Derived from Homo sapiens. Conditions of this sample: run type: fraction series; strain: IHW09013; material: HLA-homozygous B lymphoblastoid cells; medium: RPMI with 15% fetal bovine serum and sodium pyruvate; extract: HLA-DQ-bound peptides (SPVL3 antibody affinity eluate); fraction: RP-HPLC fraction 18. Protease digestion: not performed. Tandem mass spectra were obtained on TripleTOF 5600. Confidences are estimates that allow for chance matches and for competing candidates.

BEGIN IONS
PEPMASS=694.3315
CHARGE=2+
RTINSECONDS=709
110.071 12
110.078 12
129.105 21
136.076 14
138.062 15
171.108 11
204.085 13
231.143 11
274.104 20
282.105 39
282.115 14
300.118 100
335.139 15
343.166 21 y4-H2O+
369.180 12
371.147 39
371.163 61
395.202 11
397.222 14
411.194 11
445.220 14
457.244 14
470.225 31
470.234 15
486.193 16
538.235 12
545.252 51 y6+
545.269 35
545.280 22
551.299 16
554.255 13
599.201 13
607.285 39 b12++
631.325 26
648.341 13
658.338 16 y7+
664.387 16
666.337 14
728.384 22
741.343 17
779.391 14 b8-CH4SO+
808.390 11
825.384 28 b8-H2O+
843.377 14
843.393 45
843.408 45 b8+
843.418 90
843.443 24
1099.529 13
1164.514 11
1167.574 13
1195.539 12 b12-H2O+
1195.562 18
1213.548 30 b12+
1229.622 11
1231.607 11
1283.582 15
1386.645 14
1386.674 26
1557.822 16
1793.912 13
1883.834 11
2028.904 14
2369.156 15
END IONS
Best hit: DPKM[+15.9949]NGALPSDAVG
Estimated confidence: 0.60